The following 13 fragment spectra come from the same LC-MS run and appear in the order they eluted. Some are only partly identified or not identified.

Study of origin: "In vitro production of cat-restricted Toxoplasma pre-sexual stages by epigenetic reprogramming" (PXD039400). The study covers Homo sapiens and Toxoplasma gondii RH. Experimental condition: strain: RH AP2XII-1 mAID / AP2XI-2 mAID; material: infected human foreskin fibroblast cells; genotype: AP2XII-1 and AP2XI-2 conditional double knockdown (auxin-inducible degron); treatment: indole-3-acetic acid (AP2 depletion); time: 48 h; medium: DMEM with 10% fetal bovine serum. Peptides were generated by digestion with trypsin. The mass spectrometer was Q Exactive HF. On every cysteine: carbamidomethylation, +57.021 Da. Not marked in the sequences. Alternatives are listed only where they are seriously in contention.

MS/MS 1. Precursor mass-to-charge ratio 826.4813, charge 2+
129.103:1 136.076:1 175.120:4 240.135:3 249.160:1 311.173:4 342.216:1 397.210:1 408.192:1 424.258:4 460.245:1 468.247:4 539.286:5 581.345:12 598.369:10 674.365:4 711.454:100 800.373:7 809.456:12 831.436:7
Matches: unidentified

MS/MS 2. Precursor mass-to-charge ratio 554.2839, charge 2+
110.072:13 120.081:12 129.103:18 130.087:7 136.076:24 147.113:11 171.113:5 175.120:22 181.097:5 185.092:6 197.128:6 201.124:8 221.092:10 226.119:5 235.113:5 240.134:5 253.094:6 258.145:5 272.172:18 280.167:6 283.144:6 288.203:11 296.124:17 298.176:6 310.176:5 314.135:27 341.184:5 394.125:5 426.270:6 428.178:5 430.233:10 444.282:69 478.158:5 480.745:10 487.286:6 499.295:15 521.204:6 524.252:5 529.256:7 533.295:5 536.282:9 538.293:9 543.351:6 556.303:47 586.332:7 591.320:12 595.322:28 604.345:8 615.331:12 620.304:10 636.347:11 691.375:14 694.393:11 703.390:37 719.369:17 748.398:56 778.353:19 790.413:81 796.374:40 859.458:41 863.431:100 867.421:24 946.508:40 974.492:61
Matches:
  TMRDASASLR	0.80
  something else	0.20
Interpreted peaks: 175.120 (y1) | 288.203 (y2) | 586.332 (y6-H2O) | 604.345 (y6) | 719.369 (y7)

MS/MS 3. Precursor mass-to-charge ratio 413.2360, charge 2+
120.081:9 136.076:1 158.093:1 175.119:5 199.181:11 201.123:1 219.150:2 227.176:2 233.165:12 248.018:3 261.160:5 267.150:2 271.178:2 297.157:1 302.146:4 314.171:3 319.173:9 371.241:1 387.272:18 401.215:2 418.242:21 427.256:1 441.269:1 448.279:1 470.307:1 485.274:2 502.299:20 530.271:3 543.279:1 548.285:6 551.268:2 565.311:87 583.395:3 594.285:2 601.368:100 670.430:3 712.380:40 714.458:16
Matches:
  LFFVGSR	0.90
Modifications: none | Elemental formula: C40H60N10O9 | Calculated monoisotopic mass: 824.4545 Da | Mass error: +3.6 ppm | Bond coverage: 5 of 6 | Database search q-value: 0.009
Interpreted peaks: 120.081 (immonium F) | 158.093 (y1-NH3) | 175.119 (y1) | 233.165 (a2) | 261.160 (b2) | 302.146 (y3-NH3) | 319.173 (y3) | 401.215 (y4-NH3) | 418.242 (y4) | 548.285 (y5-NH3) | 565.311 (y5) | 712.380 (y6)

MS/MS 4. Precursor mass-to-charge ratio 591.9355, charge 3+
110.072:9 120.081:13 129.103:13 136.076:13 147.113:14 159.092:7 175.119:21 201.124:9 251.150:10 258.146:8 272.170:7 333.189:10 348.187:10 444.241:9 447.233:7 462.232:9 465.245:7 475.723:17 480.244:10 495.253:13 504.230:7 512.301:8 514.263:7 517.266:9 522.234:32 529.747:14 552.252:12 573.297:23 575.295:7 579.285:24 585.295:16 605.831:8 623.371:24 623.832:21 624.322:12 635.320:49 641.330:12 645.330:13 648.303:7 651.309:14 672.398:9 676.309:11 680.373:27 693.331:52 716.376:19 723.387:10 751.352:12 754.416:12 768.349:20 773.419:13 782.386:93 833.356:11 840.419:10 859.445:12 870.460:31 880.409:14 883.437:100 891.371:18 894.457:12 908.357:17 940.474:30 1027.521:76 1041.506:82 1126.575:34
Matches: none found
Seems to contain ions of: AAGTTFLSEMR [z=2] - 175.119 (y1) | 522.234 (y4) | 635.320 (y5) | 782.386 (y6) | 883.437 (y7) | 1041.506 (y9)

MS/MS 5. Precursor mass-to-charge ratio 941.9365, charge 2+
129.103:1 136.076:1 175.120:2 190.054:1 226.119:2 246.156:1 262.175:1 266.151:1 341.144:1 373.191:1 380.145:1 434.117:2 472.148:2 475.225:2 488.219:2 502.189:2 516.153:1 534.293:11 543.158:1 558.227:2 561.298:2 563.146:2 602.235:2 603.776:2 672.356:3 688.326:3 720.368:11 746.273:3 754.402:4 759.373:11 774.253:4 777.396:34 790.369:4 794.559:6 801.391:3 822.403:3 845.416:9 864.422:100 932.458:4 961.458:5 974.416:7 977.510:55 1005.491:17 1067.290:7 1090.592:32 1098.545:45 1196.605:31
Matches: no confident match

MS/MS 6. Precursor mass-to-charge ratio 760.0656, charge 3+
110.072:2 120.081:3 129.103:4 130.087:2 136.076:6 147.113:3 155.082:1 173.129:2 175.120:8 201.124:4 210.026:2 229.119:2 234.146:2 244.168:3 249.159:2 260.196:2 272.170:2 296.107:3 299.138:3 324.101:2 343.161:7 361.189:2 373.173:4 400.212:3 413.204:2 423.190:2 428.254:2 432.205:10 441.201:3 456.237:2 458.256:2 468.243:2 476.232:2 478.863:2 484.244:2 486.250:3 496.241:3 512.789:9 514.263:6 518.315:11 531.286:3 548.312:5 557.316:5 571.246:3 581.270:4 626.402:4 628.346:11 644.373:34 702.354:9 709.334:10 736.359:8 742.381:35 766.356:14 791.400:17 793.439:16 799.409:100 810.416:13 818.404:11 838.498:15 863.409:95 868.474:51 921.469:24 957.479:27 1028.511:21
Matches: no peptide assigned

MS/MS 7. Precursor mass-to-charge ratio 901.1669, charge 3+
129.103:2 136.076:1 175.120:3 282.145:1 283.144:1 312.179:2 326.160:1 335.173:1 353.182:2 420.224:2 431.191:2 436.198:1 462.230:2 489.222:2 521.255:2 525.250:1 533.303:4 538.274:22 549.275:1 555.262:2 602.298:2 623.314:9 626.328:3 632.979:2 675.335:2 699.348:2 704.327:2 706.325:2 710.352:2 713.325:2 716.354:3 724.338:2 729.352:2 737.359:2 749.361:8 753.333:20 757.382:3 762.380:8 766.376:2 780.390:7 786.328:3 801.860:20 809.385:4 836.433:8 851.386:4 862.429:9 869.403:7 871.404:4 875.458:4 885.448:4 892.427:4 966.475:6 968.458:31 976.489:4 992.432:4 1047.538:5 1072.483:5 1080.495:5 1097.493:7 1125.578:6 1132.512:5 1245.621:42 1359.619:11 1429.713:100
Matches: unidentified

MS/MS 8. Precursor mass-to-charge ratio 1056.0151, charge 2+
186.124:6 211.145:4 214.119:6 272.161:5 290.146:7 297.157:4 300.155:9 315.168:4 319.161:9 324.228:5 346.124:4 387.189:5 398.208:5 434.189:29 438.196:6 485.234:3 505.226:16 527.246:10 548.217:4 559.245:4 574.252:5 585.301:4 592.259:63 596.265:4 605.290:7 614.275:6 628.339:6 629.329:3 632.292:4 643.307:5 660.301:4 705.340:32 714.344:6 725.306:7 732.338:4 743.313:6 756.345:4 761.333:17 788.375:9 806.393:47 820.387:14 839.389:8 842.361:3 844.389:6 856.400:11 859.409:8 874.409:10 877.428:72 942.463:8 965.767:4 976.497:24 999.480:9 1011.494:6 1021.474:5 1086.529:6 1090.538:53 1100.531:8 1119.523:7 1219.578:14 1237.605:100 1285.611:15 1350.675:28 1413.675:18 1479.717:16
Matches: no confident match

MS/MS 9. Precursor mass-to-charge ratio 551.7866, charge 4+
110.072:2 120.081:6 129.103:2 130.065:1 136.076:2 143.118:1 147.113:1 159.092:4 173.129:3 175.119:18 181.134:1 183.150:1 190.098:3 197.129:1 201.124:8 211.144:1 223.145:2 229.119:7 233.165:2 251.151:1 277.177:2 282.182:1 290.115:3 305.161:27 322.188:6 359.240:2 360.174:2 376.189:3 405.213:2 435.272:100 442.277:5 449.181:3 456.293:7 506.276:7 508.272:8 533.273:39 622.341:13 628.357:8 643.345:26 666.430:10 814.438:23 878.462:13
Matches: no confident match

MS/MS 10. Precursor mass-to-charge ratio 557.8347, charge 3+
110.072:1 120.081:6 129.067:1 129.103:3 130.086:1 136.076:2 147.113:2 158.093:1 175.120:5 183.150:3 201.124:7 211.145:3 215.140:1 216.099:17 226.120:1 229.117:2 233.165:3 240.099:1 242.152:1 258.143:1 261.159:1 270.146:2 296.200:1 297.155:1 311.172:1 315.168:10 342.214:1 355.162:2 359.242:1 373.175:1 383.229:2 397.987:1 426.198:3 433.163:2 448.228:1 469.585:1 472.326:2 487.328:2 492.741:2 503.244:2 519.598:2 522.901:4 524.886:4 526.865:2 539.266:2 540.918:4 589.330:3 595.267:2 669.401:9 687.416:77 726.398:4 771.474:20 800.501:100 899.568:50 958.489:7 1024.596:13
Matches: none found
Seems to contain ions of: TNVIQSLLAR [z=2] - 175.120 (y1) | 216.099 (b2) | 315.168 (b3) | 359.242 (y3) | 472.326 (y4) | 687.416 (y6) | 800.501 (y7) | 899.568 (y8)

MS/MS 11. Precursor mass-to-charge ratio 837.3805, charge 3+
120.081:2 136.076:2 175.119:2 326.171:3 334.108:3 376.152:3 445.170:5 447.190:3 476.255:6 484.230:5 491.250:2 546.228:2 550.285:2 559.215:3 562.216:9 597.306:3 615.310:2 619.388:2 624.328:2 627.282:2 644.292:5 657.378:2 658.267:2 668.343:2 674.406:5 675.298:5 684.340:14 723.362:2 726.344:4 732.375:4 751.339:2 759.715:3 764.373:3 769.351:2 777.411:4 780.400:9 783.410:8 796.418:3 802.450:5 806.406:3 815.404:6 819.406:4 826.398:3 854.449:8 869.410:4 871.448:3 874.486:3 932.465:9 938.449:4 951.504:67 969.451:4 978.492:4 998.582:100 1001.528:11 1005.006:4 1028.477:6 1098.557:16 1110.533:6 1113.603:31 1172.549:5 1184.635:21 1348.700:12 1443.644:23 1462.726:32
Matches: no confident match
Seems to contain ions of: ADM[+15.9949]IEDYLVDDDFPAVSIHGDR [z=3] - 175.119 (y1) | 334.108 (b3) | 447.190 (b4) | 597.306 (y5) | 684.340 (y6) | 783.410 (y7) | 854.449 (y8) | 951.504 (y9) | 1443.644 (y13)

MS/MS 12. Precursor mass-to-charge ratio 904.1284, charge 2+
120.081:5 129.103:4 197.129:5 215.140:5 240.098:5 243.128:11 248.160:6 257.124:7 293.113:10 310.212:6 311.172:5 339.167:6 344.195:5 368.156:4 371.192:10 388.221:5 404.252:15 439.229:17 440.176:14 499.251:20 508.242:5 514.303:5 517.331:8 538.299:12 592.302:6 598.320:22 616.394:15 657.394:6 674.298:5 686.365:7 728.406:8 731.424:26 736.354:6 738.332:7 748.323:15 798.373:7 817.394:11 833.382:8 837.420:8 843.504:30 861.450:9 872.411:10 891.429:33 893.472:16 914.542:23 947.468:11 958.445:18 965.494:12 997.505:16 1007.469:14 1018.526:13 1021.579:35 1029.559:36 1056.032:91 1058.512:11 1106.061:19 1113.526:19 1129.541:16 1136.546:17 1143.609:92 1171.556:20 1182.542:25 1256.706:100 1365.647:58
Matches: no confident match

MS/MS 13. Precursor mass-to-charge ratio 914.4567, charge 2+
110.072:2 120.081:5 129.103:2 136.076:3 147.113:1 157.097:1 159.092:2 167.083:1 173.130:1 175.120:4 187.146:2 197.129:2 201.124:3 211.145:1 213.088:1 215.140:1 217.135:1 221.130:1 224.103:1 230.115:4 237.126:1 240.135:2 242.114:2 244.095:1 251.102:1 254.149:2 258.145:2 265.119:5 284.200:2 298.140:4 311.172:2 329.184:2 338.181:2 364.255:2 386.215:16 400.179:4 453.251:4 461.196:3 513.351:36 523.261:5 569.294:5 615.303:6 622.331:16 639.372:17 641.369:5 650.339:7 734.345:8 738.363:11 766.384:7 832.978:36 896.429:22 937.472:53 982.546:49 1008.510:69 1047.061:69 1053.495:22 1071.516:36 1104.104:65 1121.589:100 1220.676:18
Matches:
  EYLDSVLASIDVSFNR	0.55
  something else	0.45
Interpreted peaks: 120.081 (immonium F) | 136.076 (immonium Y) | 175.120 (y1) | 265.119 (a2) | 523.261 (y4) | 622.331 (y5) | 937.472 (y8) | 1008.510 (y9) | 1121.589 (y10)